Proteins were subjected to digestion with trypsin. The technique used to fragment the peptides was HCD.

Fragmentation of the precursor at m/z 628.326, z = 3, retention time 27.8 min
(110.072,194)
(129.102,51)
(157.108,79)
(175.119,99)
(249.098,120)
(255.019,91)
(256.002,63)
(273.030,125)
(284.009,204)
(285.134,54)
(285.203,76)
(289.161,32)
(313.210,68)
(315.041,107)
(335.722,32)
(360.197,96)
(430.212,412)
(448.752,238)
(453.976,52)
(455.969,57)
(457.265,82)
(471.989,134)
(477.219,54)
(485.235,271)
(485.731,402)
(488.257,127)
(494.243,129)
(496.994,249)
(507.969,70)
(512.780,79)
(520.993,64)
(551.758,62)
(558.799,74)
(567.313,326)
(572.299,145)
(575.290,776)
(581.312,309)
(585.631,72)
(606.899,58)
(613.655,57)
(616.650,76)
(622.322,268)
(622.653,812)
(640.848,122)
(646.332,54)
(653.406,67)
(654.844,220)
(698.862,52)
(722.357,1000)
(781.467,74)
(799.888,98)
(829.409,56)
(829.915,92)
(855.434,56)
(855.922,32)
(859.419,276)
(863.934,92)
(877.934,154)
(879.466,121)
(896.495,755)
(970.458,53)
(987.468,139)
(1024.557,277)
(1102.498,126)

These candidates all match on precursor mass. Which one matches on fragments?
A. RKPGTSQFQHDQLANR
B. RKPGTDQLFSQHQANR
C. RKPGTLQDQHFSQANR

C

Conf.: 99%
Ions assigned: [(110.07, "H immonium"), (157.11, "y1-H2O"), (175.12, "y1"), (285.13, "int HF"), (285.20, "b2"), (289.16, "y2"), (360.20, "y3"), (430.21, "y7(2+)"), (448.75, "b8(2+)"), (485.24, "y8-H2O(2+)"), (485.73, "y8-NH3(2+)"), (488.26, "y4"), (494.24, "y8(2+)"), (512.78, "b9(2+)"), (551.76, "y9(2+)"), (572.30, "b10-H2O(2+)"), (575.29, "y5"), (581.31, "b10(2+)"), (622.32, "p-H2O(3+)"), (622.65, "p-NH3(3+)"), (646.33, "b11-NH3(2+)"), (653.41, "b6"), (654.84, "b11(2+)"), (722.36, "y6"), (781.47, "b7"), (799.89, "y14(2+)"), (855.43, "y15-NH3(2+)"), (859.42, "y7"), (863.93, "y15(2+)"), (879.47, "b8-NH3"), (896.50, "b8"), (970.46, "y8-NH3"), (987.47, "y8"), (1024.56, "b9"), (1102.50, "y9")]